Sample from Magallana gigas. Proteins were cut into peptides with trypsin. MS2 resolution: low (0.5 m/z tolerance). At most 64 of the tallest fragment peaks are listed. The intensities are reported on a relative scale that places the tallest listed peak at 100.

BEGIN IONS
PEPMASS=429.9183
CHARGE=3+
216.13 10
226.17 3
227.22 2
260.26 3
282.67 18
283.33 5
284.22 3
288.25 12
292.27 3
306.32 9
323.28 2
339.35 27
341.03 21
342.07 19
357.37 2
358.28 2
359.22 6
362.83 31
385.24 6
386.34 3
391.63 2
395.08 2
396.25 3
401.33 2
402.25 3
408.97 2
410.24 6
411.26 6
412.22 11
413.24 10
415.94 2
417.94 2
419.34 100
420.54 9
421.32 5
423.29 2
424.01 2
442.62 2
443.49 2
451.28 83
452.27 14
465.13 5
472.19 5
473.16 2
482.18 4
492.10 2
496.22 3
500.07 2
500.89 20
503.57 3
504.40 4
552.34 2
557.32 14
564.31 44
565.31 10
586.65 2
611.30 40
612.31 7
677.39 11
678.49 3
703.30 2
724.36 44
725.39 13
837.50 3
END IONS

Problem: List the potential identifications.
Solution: RLDPELLYLR (confidence 99%)

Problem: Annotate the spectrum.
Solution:
m/z 226.17: y3^2
m/z 282.67: y4^2
m/z 288.25: y2
m/z 306.32: b5^2
m/z 339.35: y5^2
m/z 362.83: b6^2
m/z 385.24: b3
m/z 419.34: b7^2
m/z 451.28: y3
m/z 482.18: b4
m/z 500.89: b8^2 or y8-H2O^2
m/z 557.32: b9^2 or y9-H2O^2
m/z 564.31: y4
m/z 565.31: y4 isotope
m/z 611.30: b5
m/z 612.31: b5 isotope
m/z 677.39: y5
m/z 678.49: y5 isotope
m/z 724.36: b6
m/z 725.39: b6 isotope
m/z 837.50: b7

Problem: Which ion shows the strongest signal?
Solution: m/z 419.34 is b7^2: the first 7 residues (RLDPELL), charge 2+.

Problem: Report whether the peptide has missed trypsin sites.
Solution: 1 found, after R1.